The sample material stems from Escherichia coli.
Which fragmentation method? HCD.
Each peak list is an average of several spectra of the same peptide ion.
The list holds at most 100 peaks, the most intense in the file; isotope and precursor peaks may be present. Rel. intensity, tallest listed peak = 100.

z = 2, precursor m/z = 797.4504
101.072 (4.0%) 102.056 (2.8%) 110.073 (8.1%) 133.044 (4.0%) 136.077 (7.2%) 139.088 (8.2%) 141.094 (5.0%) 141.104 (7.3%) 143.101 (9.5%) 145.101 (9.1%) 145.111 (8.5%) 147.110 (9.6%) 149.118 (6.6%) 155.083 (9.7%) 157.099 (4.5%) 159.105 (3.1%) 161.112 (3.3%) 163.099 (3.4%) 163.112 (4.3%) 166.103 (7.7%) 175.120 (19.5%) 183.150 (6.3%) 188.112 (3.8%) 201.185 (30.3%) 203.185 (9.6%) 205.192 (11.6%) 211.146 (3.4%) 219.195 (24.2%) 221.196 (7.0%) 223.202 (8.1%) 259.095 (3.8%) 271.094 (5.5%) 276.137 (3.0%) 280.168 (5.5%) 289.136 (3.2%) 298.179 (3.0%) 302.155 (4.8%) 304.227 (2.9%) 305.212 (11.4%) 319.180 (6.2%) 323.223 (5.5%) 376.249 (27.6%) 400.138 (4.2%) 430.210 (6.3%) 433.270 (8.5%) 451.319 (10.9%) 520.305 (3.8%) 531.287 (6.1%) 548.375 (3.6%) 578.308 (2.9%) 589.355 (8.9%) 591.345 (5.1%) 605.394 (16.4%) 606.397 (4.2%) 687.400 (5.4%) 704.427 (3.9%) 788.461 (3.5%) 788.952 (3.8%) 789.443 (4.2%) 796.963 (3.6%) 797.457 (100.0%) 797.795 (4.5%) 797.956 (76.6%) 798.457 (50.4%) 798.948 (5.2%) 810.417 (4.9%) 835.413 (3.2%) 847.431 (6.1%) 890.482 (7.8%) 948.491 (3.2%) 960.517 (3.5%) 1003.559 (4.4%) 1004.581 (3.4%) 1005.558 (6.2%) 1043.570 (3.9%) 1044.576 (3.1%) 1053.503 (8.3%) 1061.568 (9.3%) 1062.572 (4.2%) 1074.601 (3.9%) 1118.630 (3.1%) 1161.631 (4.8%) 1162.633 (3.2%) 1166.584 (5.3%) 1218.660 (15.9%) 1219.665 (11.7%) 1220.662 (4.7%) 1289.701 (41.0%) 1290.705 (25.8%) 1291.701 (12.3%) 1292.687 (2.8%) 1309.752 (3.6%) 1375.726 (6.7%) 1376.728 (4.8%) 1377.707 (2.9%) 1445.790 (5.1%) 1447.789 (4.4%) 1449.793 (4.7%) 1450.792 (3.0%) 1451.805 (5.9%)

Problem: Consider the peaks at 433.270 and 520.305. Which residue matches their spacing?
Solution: They sit 87.035 apart, and that matches serine (S) (residue mass 87.032).

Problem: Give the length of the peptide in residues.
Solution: Length: 13 residues.

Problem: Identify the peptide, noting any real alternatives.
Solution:
- (itraq8)-AGSALTAEIGLMR (99%)

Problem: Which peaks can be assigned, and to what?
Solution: imm E at 102.056; y1 at 175.120; y2-NH3 at 289.136; int GLM at 302.155; intact tag at 305.212; b1 at 376.249; b2 at 433.270; b3 at 520.305; y5 at 589.355; b4 at 591.345; b5 at 704.427; precursor-H2O²⁺ at 788.461; precursor-NH3²⁺ at 788.952; y7 at 789.443; precursor²⁺ at 797.457; precursor²⁺+i at 797.956; precursor²⁺+2i at 798.457; precursor²⁺+3i at 798.948; y8 at 890.482; y9 at 1003.559; b8 at 1005.558; y10 at 1074.601; b9 at 1118.630; y11 at 1161.631; y11+i at 1162.633; y12 at 1218.660; y12+i at 1219.665; y12+2i at 1220.662

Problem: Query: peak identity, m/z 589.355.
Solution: m/z 589.355 is assigned as y5, that is, the last 5 residues (IGLMR), charge 1+.

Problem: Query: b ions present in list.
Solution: b1, b2, b3, b4, b5, b8 and b9.

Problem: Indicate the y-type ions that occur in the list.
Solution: y1, y5, y7, y8, y9, y10, y11 and y12.